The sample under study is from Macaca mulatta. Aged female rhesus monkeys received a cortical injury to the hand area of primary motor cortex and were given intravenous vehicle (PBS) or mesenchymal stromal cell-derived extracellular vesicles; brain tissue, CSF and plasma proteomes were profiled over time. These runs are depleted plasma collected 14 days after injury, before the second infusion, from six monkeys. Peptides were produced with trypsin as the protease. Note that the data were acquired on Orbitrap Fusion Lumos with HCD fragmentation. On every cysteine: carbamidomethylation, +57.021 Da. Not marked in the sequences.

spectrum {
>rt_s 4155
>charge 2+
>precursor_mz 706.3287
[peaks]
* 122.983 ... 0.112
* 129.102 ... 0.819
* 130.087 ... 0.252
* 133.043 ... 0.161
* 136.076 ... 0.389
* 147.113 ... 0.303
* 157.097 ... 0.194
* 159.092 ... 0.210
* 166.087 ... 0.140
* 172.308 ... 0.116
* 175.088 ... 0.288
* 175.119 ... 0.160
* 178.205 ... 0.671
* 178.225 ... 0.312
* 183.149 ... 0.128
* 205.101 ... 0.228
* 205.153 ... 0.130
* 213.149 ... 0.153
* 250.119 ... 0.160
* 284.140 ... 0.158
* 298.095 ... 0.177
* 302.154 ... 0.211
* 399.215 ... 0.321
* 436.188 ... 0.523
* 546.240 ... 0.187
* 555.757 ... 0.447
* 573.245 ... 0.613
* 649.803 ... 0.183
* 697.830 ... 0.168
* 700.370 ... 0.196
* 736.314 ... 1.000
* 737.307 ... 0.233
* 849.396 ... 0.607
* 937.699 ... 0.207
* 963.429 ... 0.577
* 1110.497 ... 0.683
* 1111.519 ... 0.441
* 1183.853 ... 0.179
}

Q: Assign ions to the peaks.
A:
- y1-H2O, 129.102
- y1-NH3, 130.087
- imm. C(cam), 133.043
- imm. Y, 136.076
- y1, 147.113
- b3-H2O, 284.140
- internal HC, 298.095
- b3, 302.154
- y3, 436.188
- b5-NH3, 546.240
- y8(2+), 555.757
- y4, 573.245
- y5, 736.314
- y6, 849.396
- y7, 963.429
- y8, 1110.497

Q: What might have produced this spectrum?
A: LGMFNIYHCEK
Certainty: 0.99

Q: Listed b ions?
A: b3.